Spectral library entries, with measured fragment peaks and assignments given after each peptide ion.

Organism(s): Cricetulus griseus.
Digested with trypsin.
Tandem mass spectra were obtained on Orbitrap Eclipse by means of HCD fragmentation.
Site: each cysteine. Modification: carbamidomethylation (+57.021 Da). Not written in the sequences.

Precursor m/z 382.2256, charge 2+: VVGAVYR
84.044	17	?
84.080	16	?
86.096	54	?
101.071	21	?
102.055	11	?
110.071	8	?
120.081	9	?
129.102	19	?
130.086	5	?
136.075	100	Imm-Y
147.044	6	?
147.113	13	?
171.149	70	a2
175.119	18	y1
199.143	16	b2
204.134	7	?
228.135	7	int VGA
233.091	6	?
235.144	19	int VY-CO
242.150	10	?
244.165	25	?
263.140	8	int VY
274.152	13	?
276.165	7	?
278.113	7	?
321.156	6	y2-NH3
338.182	6	y2
400.256	16	?
409.230	6	?
437.250	18	y3
485.306	7	?
488.248	7	?
501.306	17	?
508.727	12	?
547.294	11	?
548.280	12	y5-NH3
565.307	84	y5
599.352	12	?
664.370	29	y6
667.308	8	?
How sure: 0.98

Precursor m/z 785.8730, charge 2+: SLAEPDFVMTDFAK
173.093	14	?
173.128	85	a2
175.119	15	?
185.092	15	?
201.087	31	?
201.123	74	b2
239.113	14	?
249.124	19	?
249.159	18	?
267.114	37	?
272.160	55	b3
277.117	24	?
277.154	15	?
279.116	20	?
295.110	49	?
330.178	17	?
346.139	25	int TDF-H2O
364.151	19	int TDF
378.183	15	int FVM
394.179	66	?
548.805	18	?
581.296	20	y5
585.779	23	y10++
635.317	16	?
712.333	31	y6
750.362	16	?
782.429	17	?
811.399	15	y7
821.384	16	?
924.446	20	?
950.437	25	?
958.475	18	y8
1065.448	68	?
1096.597	67	?
1170.544	95	y10
1178.536	100	?
1179.523	37	?
1194.536	16	?
1277.600	38	?
1370.627	20	y12
How sure: 0.99

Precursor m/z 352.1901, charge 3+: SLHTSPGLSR
110.071	100	Imm-H
120.080	41	?
129.066	8	?
129.102	49	?
130.086	17	?
136.076	20	?
147.112	31	?
158.092	7	y1-NH3
166.060	7	?
173.129	10	a2
175.119	48	y1
197.128	26	?
223.155	11	int LH-CO
239.114	13	int HT
251.150	12	int LH
262.149	22	y2
265.158	20	y5++
277.663	9	?
278.164	16	?
304.162	9	?
319.153	7	?
320.136	13	?
343.184	7	?
375.194	16	?
375.243	9	?
415.726	10	?
427.730	9	y8++
432.255	42	y4
451.263	8	?
452.270	21	?
470.730	8	?
479.243	11	?
488.283	8	?
508.253	11	b5-H2O
526.259	9	b5
529.306	11	y5
548.266	14	?
565.346	24	?
618.329	9	?
680.337	7	b7
How sure: 0.99